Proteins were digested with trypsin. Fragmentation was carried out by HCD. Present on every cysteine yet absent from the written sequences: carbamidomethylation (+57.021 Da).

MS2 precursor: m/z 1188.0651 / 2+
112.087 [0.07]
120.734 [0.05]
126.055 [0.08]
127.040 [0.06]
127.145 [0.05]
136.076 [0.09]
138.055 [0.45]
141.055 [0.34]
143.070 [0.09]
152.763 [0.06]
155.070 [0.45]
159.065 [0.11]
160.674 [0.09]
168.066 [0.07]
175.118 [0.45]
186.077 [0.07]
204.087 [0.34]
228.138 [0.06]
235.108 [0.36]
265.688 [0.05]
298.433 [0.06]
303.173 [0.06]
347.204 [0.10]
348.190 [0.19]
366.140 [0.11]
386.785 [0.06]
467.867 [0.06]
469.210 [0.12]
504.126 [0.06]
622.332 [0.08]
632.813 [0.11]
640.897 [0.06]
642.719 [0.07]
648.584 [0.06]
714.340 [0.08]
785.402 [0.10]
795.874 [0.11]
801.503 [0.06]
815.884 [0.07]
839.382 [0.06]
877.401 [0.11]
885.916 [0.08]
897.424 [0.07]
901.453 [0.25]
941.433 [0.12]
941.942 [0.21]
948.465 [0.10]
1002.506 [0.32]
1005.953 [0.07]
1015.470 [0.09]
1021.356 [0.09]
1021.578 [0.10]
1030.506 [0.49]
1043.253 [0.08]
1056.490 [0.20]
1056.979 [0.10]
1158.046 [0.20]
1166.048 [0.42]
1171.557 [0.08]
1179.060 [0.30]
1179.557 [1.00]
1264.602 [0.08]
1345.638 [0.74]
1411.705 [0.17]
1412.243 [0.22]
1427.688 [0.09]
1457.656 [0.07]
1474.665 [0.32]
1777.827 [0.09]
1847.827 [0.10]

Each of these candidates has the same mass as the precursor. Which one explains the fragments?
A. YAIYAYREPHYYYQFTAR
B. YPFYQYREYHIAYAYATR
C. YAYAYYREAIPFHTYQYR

A, i.e. YAIYAYREPHYYYQFTAR. b and y ions matched: 20 for A, 2 for B and 5 for C.

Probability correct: 0.99
Identified fragments: immonium R-NH3 112.087, immonium Y 136.076, y1 175.118, b2 235.108, y3 347.204, b3 348.190, y5 622.332, b10^2 632.813, b11^2 714.340, y6 785.402, b12^2 795.874, y12^2 815.884, b13^2 877.401, y13^2 897.424, b7 901.453, b14^2 941.433, b14^2 isotope 941.942, y7 948.465, a8 1002.506, b15-H2O^2 1005.953, b8 1030.506, b16-H2O^2 1056.490, b16-NH3^2 1056.979, p-H2O^2 1179.060, p-NH3^2 1179.557, b10 1264.602, y10 1345.638, b11 1427.688, y11-NH3 1457.656, y11 1474.665, y14-NH3 1847.827